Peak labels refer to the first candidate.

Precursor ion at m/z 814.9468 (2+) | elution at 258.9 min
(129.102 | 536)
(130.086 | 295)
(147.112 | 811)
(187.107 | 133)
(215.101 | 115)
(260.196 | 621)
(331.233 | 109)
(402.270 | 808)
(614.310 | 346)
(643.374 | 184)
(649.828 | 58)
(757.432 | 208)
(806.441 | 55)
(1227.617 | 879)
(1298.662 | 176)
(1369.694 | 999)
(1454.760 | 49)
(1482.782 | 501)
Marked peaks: 147.112 (y1+ +K), 260.196 (y2+ +L), 331.233 (y3+ +A), 402.270 (y4+ +A), 643.374 (y12++), 757.432 (y14++ +VE), 215.101 (b2+ +DV), 1227.617 (b11+), 614.310 (b11++), 1298.662 (b12+ +A), 649.828 (b12++), 1369.694 (b13+ +A), 1482.782 (b14+ +L), 129.102 (y1-H2O+), 130.086 (y1-NH3+), 187.107 (a2+), 806.441 (parent-NH3++)
Top hit: DVESIIRDLADAALK 0.50; or DVESIIRDLADAAIK 0.50

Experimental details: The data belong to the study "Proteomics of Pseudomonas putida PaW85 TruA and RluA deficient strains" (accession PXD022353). Biological source: Pseudomonas putida KT2440. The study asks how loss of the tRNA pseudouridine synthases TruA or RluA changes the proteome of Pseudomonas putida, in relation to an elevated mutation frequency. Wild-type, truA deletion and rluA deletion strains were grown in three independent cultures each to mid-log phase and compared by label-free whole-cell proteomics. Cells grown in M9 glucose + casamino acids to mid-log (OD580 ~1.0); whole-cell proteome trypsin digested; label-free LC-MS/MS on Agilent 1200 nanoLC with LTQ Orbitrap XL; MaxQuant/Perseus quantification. Sample details: strain: PaW85 (KT2440 isogenic); material: whole cells; genotype: wild type; medium: M9 glucose + casamino acids; time: mid-log phase. The sample was digested using trypsin. Instrument of acquisition: LTQ Orbitrap XL.